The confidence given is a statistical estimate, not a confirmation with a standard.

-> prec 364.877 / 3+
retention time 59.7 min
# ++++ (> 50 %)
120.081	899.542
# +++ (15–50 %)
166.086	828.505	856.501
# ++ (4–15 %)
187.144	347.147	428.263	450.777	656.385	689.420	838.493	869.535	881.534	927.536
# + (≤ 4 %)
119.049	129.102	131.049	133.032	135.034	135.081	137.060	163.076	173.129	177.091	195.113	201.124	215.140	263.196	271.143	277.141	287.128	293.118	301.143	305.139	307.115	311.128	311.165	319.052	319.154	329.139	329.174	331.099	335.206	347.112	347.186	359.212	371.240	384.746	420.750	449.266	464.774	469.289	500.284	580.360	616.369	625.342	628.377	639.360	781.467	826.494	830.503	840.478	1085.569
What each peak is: 899.542 (a8), 120.081 (imm F), 856.501 (b7), 828.505 (a7), 166.086 (y1), 838.493 (b7-H2O), 656.385 (b5), 927.536 (b8), 187.144 (a2), 428.263 (internal-RISA), 639.360 (b5-NH3), 371.240 (b3), 173.129 (internal-IS-CO), 500.284 (b4), 215.140 (b2), 201.124 (internal-IS)
Call: TLRERISAF [0.99]
PTMs: none
Molecular formula: C48H81N15O14
Monoisotopic mass: 1091.6087 Da
Cleavages seen: 6 of 8
Protein match: Cell division cycle-associated protein 2 (CDCA2, Q69YH5)
Protein positions: 140-148

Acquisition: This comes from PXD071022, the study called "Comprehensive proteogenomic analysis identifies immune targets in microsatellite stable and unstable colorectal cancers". The sample is from Homo sapiens. Experimental condition: material: primary tumor tissue (colon); clinical group: colorectal adenocarcinoma; extract: HLA class I peptides (W6/32 immunoprecipitation). No protease digestion was performed before the peptides were measured. MS/MS acquired on Orbitrap Ascend.